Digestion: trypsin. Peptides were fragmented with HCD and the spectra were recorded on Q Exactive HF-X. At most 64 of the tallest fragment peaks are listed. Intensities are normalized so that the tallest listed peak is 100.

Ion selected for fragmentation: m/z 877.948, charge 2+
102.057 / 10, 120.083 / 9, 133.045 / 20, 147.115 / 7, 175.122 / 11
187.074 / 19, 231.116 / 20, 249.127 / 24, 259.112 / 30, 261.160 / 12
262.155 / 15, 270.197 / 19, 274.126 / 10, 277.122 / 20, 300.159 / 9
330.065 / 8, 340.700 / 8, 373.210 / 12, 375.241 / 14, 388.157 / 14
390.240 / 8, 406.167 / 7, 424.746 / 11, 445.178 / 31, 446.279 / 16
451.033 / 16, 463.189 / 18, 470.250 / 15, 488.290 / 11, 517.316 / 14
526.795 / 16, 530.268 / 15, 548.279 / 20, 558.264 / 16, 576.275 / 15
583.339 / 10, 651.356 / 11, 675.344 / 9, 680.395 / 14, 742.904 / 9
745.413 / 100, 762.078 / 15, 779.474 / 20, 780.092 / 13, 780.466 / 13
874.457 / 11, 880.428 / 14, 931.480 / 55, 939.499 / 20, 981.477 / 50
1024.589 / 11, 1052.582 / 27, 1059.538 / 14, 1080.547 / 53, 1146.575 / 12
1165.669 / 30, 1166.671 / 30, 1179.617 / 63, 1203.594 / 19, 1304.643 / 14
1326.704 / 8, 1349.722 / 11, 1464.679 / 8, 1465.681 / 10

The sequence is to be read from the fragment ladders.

The precursor ion at m/z 877.948 carries charge 2+, so its neutral mass is 1753.881 Da.

y series, reading in from the C-terminus, initial value water plus a proton (19.018):
y1 147.115: +128.097 = K
y2 261.160: +114.045 = N
y4 488.290: +227.130 = a gap (could be A + R, or L/I + N, or Q + V, in either order)
y5 651.356: +163.066 = Y
y7 880.428: +229.072 = a gap (could be D + N, in either order)
y8 981.477: +101.049 = T
y9 1080.547: +99.070 = V
y10 1179.617: +99.070 = V
y12 1349.722: +170.105 = a gap (could be A + V, or G + L/I, in either order)
What is left from the last y ion to MH+: 405.17 = unidentified residues

Here is the b series, read from the N-terminus and starting from a proton (1.007):
b2 277.122: +276.115 = a gap (could be E + F, in either order)
b3 406.167: +129.045 = E
b4 463.189: +57.022 = G
b5 576.275: +113.086 = L/I
b6 675.344: +99.069 = V

Putting the steps together: {276.115}EGLVVT{229.072}Y{227.130}NK. This is not a full sequence. Mass does not tell L from I, so L stands for either.

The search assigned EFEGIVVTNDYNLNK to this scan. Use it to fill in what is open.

276.115 = EF (calculated 276.111)
229.072 = ND (calculated 229.070)
227.130 = NL (calculated 227.127)
Peptide mass: 1753.852 Da (calculated).

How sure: 0.99
Marked peaks: 147.115 [y1+] | 261.160 [y2+] | 488.290 [y4+] | 651.356 [y5+] | 880.428 [y7+] | 981.477 [y8+] | 1080.547 [y9+] | 1179.617 [y10+] | 1349.722 [y12+] | 277.122 [b2+] | 406.167 [b3+] | 463.189 [b4+] | 576.275 [b5+] | 675.344 [b6+] | 259.112 [b2-H2O+] | 388.157 [b3-H2O+] | 445.178 [b4-H2O+] | 558.264 [b5-H2O+] | 102.057 [a1+] | 249.127 [a2+] | 548.279 [a5+] | 300.159 [int EGI] | 120.083 [Imm-F]
Further peaks fit a co-eluting peptide: RLPANQVC(+57.02)ILC(+57.02)TGSQGEPMAALSR, 3+, precursor 877.12. Ions: 175.122 [y1+] | 262.155 [y2+] | 270.197 [b2+] | 375.241 [y3+] | 446.279 [y4+] | 517.316 [y5+] | 680.395 [b6+] | 745.413 [y7+] | 874.457 [y8+] | 931.480 [y9+] | 939.499 [b8+] | 1052.582 [b9+] | 1059.538 [y10+] | 1146.575 [y11+] | 1165.669 [b10+] | 1203.594 [y12+] | 1304.643 [y13+] | 1464.679 [y14+]